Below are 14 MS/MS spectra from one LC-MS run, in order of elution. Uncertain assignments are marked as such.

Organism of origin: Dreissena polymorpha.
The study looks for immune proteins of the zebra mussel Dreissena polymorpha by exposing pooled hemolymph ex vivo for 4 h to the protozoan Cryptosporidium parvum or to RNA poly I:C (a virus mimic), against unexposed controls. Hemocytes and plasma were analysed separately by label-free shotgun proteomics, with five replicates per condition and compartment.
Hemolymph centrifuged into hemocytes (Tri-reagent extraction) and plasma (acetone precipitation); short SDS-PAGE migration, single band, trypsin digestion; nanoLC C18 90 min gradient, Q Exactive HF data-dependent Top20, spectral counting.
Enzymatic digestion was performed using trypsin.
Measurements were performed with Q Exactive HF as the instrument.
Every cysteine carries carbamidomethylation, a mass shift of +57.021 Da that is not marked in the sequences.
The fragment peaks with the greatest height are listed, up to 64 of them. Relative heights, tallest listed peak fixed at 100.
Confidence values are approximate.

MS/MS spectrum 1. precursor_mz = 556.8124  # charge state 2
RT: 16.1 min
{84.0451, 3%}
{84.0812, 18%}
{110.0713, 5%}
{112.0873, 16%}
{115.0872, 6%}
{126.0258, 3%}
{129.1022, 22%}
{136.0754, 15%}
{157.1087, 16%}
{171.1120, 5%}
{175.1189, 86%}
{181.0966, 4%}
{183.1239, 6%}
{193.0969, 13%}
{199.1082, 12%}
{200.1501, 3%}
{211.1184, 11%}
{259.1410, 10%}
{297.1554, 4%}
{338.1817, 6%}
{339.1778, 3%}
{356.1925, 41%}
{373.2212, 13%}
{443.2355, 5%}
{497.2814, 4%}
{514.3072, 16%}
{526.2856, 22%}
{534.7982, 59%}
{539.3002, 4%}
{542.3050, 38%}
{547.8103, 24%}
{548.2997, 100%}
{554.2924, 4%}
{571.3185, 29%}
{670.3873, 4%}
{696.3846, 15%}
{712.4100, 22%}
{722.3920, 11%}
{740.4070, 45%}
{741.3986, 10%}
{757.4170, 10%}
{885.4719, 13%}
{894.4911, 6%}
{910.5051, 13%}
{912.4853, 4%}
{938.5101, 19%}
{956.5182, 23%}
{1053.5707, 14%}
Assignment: unassigned

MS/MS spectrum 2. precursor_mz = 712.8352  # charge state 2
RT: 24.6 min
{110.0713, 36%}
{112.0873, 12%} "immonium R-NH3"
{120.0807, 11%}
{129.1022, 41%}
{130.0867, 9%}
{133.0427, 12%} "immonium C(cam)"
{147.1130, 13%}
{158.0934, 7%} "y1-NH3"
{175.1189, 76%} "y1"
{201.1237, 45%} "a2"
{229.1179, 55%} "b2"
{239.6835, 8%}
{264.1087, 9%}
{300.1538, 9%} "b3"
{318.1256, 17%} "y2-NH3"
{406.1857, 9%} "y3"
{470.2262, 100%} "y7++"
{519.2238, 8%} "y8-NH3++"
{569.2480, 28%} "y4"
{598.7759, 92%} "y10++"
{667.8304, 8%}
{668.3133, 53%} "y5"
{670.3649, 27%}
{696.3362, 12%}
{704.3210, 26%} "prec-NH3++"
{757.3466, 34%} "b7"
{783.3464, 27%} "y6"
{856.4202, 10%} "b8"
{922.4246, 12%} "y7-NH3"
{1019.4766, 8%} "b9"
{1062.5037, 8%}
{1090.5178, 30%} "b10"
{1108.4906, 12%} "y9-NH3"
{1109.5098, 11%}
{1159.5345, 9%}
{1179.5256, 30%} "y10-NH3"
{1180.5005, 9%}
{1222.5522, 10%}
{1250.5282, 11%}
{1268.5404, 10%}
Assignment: VEAADRDVYACR (confidence 75%)

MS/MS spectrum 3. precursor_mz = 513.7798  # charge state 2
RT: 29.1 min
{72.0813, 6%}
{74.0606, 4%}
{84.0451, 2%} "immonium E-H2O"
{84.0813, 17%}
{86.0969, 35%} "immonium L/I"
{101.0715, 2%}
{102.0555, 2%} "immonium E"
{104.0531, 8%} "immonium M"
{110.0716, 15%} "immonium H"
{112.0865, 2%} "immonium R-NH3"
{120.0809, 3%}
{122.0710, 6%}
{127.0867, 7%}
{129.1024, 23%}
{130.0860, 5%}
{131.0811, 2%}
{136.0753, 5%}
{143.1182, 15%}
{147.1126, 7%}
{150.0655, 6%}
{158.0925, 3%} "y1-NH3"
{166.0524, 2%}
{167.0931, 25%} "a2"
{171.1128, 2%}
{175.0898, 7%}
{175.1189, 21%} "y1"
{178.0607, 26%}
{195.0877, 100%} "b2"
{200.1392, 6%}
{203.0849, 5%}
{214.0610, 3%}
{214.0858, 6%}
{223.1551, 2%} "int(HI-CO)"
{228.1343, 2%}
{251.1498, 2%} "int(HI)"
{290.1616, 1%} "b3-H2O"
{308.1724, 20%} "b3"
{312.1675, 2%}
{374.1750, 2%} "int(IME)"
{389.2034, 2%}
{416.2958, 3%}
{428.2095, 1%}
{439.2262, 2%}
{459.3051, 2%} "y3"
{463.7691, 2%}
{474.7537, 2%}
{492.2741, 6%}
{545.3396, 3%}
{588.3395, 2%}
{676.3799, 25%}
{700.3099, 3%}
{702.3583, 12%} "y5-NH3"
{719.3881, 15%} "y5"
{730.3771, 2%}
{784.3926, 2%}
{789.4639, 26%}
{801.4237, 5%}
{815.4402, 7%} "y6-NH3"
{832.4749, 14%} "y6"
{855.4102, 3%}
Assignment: GHIMELK(carb)R (confidence 85%)
Modifications: carbamylation on K7 | Formula: C43H75N15O12S | Share of listed intensity explained: 53% | Bonds covered: 4 of 7 | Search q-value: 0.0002 | Stretches of unproven order: G1-H2, M4-E5, L6-K7

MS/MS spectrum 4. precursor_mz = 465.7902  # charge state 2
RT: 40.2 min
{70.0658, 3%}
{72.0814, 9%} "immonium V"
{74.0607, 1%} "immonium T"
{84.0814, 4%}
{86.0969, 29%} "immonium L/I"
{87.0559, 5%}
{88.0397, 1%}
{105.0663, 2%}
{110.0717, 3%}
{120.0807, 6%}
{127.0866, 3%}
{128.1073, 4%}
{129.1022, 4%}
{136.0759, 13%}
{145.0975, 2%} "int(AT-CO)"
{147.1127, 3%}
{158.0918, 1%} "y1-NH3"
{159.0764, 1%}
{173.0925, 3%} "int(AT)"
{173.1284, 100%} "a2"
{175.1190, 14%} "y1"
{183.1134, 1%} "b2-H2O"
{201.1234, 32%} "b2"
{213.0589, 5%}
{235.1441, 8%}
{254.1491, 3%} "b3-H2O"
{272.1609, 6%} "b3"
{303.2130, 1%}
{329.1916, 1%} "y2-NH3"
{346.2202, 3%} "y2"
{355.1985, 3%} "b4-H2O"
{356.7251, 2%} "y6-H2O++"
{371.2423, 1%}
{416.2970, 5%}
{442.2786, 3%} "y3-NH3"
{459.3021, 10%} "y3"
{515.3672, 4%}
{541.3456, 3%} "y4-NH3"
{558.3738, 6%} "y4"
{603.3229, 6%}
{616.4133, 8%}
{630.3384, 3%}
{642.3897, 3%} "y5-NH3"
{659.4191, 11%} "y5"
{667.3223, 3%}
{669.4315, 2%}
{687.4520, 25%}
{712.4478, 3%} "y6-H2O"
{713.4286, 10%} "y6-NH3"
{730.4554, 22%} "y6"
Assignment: SIATVIK(carb)R (confidence 90%)
Modifications: carbamylation on K7 | Formula: C40H75N13O12 | Share of listed intensity explained: 70% | Bonds covered: 6 of 7 | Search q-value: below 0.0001 | Stretches of unproven order: S1-I2

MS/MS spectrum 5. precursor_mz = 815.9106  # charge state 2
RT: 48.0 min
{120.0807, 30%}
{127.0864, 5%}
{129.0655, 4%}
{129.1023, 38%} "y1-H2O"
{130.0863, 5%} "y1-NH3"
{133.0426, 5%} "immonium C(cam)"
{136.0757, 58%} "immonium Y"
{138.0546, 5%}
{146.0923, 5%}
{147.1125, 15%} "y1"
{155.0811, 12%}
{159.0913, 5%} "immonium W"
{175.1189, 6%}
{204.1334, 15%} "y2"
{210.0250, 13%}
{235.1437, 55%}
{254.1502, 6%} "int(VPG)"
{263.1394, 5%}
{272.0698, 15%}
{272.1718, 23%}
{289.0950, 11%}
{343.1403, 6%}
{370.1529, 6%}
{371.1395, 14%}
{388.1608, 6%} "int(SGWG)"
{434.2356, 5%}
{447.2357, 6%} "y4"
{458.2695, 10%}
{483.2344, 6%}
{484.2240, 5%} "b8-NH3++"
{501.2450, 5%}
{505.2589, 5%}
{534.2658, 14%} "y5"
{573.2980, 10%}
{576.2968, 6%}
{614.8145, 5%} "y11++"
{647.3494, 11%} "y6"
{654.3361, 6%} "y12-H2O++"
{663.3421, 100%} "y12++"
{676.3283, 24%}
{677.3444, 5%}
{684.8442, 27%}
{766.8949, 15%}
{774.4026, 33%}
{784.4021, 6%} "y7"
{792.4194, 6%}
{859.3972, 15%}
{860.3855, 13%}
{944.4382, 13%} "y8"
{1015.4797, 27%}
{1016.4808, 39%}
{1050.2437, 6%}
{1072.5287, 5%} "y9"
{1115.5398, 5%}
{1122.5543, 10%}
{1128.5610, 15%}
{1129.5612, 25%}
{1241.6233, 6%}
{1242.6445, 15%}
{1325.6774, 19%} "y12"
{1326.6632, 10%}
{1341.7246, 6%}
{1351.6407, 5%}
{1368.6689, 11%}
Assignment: (carb)-YVPGVKCHISGWGK (confidence 55%); alternatively YVPGVK(carb)CHISGWGK (confidence 30%)
Localization is not certain.

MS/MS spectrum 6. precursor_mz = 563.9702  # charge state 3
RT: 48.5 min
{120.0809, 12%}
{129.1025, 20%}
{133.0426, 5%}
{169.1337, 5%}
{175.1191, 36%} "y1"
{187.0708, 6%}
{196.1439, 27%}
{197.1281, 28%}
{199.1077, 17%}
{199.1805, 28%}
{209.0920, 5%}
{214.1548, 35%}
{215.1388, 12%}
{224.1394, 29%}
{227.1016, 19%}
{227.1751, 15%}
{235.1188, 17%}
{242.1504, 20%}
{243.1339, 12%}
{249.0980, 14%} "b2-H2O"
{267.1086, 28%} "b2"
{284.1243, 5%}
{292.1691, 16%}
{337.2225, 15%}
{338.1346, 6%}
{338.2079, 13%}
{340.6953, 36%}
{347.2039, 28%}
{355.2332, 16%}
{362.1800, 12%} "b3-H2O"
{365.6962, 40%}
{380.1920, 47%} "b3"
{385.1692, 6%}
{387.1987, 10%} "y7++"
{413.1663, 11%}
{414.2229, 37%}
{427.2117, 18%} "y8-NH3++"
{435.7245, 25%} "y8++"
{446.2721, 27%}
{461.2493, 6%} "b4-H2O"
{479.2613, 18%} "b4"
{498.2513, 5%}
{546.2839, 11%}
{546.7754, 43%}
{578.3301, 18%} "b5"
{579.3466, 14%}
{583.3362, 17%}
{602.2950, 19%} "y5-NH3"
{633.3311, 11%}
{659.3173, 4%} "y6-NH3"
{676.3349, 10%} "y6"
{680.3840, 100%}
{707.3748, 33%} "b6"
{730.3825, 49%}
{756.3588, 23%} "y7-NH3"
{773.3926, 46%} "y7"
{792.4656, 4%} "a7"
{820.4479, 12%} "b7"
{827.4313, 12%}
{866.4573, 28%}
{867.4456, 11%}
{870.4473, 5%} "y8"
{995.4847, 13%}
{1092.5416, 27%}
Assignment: EHIVVELPPGAK(carb)SDR (confidence 85%)
Modifications: carbamylation on K12 | Formula: C73H120N22O24 | Share of listed intensity explained: 30% | Bonds covered: 9 of 14 | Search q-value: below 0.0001 | Stretches of unproven order: E1-H2, G10-D14

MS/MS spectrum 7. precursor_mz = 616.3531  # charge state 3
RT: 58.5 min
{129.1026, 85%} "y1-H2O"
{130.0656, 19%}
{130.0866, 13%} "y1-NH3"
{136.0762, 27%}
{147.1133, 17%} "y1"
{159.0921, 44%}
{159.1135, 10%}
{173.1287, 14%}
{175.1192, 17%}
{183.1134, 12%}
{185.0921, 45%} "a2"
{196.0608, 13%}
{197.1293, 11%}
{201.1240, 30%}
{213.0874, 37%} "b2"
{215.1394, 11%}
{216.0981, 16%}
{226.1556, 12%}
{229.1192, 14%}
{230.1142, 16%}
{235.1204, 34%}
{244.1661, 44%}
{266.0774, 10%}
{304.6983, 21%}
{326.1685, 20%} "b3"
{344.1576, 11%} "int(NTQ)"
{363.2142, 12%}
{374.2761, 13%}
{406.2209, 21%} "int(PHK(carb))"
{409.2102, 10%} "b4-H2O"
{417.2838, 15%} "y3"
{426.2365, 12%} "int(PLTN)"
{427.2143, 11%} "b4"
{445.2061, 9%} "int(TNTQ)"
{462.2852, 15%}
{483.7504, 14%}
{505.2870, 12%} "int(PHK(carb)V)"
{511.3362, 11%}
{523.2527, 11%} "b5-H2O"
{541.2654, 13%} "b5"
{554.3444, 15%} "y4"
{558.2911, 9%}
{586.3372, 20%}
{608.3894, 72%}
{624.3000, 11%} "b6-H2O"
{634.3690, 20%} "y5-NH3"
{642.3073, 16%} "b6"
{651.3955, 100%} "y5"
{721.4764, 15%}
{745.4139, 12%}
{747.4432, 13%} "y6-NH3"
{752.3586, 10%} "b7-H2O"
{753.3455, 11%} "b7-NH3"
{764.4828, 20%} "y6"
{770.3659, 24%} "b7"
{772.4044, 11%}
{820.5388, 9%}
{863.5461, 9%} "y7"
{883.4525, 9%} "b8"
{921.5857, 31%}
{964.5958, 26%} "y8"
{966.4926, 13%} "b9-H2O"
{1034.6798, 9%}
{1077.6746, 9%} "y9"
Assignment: DPLTNTQITVIPHK(carb)VK (confidence 25%)

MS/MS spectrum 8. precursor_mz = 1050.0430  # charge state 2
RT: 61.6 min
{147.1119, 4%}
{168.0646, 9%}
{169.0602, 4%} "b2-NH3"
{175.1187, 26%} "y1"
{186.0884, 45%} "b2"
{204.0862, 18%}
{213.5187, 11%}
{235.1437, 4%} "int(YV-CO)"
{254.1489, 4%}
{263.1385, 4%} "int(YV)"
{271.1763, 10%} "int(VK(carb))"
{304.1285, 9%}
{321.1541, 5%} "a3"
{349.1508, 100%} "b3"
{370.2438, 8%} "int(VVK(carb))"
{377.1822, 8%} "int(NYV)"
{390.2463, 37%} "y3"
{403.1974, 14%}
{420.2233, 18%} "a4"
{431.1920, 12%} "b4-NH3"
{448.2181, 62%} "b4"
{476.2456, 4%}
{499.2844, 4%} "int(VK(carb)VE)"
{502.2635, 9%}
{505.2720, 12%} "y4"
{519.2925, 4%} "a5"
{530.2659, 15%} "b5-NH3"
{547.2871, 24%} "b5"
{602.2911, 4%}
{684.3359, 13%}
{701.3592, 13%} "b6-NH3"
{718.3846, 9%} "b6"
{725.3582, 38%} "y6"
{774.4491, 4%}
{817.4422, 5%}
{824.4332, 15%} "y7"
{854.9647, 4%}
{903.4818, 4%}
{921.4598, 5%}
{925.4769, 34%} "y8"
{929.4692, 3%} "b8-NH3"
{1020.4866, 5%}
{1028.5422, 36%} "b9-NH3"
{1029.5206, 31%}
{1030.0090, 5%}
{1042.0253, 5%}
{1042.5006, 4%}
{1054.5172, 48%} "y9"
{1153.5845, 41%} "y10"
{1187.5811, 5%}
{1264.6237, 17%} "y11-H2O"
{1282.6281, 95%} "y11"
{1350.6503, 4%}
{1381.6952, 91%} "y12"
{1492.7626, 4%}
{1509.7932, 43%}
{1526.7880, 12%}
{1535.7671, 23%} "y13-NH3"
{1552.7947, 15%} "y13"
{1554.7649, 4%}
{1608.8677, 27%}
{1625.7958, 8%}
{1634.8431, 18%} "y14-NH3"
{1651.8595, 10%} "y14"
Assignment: ANYVVK(carb)VEVETVGYDSKR (confidence 90%)
Modifications: carbamylation on K6 | Formula: C92H147N25O31 | Share of listed intensity explained: 77% | Bonds covered: 14 of 17 | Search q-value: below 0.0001 | Stretches of unproven order: A1-N2, G13-Y14, S16-K17

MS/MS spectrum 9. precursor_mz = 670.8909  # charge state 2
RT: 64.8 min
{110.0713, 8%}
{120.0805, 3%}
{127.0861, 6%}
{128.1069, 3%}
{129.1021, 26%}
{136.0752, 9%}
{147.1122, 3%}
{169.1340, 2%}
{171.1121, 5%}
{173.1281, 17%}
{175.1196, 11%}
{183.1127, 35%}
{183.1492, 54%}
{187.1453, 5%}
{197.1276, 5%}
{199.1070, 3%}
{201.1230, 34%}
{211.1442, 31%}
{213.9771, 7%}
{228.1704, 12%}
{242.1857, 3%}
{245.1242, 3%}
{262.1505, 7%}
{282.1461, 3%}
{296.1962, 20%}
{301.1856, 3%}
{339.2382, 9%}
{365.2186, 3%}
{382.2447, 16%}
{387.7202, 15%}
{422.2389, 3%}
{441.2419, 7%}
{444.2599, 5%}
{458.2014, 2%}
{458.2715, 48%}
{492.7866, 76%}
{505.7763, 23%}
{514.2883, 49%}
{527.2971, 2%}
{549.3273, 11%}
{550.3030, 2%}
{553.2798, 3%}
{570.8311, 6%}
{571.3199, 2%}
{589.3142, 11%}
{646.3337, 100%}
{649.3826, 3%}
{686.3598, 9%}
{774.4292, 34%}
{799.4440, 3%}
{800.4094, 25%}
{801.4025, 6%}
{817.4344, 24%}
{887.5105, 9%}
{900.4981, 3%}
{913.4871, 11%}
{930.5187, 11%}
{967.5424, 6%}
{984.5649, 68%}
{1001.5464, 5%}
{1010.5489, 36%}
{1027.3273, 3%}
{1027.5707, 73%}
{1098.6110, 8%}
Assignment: none found

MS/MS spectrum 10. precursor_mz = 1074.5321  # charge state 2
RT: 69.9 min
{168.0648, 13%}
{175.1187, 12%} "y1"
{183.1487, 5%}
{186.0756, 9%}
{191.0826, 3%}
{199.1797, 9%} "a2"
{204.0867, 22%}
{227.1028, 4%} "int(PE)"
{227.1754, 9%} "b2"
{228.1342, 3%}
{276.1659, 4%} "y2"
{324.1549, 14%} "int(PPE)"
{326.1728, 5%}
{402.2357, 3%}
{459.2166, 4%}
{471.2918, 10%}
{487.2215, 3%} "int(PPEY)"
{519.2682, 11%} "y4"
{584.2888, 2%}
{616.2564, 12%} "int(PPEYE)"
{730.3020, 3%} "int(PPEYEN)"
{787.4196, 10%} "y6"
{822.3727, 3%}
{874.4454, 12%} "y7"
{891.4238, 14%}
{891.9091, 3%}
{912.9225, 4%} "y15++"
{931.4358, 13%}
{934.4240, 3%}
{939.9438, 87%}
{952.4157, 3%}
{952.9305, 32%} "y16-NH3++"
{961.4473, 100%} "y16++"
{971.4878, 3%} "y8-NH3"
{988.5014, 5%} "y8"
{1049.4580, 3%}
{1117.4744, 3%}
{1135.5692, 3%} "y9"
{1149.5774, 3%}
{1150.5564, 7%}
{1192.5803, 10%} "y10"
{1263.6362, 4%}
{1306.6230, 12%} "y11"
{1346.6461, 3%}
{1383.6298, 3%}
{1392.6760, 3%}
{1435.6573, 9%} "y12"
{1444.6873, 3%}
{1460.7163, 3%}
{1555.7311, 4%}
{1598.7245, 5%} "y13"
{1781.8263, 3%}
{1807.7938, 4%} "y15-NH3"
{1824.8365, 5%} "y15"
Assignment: LLPPEYENGFNSPK(carb)GWTR (confidence 90%)
Modifications: carbamylation on K14 | Formula: C98H142N26O29 | Share of listed intensity explained: 54% | Bonds covered: 13 of 17 | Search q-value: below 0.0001 | Stretches of unproven order: P4-E5, P13-K14, G15-W16

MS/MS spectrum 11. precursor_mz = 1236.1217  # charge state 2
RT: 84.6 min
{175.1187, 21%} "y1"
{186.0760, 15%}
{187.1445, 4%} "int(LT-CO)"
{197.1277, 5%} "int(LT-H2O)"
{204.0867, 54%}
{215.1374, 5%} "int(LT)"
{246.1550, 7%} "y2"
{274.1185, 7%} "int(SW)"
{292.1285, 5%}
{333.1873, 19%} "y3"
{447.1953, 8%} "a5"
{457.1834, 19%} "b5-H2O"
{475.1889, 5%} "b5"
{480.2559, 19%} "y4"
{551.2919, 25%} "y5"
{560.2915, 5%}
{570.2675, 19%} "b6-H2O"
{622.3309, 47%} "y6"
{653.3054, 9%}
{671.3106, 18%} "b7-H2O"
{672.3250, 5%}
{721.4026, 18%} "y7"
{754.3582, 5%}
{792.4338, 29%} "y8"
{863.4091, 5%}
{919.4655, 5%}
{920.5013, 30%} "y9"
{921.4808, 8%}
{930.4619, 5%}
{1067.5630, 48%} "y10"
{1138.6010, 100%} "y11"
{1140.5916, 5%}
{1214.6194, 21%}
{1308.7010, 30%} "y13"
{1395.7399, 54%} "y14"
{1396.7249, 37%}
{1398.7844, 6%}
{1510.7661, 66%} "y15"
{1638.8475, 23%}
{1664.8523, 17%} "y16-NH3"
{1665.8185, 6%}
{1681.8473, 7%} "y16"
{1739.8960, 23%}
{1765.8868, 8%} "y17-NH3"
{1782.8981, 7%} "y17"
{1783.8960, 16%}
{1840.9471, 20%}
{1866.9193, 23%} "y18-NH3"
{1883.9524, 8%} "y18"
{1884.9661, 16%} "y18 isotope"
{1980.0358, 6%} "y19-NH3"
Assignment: GSGSWLTTK(carb)DSAVAFQAVAAFSAR (confidence 90%)
Modifications: carbamylation on K9 | Formula: C109H167N31O35 | Share of listed intensity explained: 72% | Bonds covered: 18 of 23 | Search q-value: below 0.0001 | Stretches of unproven order: G1-W5, A12-V13

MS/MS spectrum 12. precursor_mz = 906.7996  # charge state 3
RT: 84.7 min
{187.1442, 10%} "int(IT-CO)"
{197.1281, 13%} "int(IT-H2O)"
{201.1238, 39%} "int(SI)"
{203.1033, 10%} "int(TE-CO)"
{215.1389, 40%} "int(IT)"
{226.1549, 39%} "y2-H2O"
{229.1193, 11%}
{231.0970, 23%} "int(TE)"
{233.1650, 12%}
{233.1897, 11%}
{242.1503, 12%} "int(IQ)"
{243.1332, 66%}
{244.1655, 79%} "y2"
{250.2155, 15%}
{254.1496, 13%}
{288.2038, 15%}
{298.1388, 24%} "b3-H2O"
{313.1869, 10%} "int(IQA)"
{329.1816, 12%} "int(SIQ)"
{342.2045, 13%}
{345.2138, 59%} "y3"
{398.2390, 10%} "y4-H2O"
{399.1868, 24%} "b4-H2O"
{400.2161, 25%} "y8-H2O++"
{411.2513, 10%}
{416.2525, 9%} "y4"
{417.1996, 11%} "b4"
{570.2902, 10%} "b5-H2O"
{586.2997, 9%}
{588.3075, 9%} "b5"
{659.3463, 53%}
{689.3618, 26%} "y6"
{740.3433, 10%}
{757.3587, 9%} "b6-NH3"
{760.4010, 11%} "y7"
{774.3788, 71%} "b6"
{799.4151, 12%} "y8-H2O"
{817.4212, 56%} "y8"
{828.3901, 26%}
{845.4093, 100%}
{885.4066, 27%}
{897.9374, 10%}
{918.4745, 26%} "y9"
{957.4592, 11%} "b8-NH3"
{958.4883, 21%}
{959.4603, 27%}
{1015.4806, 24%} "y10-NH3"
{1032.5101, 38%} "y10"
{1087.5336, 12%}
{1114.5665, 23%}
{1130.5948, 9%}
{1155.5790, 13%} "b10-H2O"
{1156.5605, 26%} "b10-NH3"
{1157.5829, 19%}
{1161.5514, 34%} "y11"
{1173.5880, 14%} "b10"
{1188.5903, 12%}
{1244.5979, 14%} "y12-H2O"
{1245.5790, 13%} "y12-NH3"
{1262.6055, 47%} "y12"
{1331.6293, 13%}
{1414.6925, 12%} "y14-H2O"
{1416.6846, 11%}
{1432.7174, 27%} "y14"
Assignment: DSITK(carb)WSIQAIGITENTGACIATPK (confidence 45%); alternatively DSITK(carb)WSLQAIGITENTGACIATPK (confidence 45%)
The sequence fits with Ile and with Leu.

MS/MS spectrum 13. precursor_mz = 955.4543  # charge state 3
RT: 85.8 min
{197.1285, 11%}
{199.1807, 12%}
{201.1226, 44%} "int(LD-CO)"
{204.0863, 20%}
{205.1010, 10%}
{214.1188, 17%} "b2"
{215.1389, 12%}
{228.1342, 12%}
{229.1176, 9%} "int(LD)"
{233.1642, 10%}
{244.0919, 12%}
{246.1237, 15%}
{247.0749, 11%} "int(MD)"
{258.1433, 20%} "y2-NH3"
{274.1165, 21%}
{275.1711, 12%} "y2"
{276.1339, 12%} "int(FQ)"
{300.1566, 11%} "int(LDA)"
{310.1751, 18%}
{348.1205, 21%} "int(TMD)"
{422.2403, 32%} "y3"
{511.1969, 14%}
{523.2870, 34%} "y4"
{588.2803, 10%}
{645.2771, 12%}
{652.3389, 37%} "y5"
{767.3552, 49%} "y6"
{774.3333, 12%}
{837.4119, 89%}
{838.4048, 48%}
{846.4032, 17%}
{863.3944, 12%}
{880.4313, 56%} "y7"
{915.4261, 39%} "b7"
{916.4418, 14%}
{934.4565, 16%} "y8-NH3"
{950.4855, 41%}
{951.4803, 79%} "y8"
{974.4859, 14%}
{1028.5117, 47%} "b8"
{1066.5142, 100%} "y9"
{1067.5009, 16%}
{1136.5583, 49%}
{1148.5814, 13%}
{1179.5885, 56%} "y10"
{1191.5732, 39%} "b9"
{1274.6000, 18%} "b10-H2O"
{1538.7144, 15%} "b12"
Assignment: NVK(carb)TEHYLYTMDFLDAIDETFQK (confidence 90%)
Modifications: carbamylation on K3 | Formula: C129H190N30O42S | Share of listed intensity explained: 60% | Bonds covered: 14 of 22 | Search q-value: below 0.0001 | Stretches of unproven order: N1-V2, K3-Y7, T10-D12, Q22-K23

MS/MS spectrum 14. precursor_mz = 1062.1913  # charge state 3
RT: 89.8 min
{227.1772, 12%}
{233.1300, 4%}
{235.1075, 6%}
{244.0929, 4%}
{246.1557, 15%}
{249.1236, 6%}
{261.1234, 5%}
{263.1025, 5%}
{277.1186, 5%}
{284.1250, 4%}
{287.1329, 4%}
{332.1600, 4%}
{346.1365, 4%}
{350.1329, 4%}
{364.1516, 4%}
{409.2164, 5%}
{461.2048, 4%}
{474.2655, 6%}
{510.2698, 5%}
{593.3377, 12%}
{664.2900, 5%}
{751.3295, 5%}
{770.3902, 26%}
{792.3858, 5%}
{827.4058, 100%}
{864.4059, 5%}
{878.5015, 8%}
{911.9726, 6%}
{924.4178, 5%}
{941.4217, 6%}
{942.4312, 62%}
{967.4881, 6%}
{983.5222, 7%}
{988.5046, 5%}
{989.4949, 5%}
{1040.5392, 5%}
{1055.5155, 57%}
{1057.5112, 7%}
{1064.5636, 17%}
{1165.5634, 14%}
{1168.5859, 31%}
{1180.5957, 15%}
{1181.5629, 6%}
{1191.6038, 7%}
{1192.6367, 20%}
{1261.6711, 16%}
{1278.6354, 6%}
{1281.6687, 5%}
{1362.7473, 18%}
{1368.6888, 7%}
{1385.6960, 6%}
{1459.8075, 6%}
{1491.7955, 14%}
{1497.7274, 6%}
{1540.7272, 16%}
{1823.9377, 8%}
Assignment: unassigned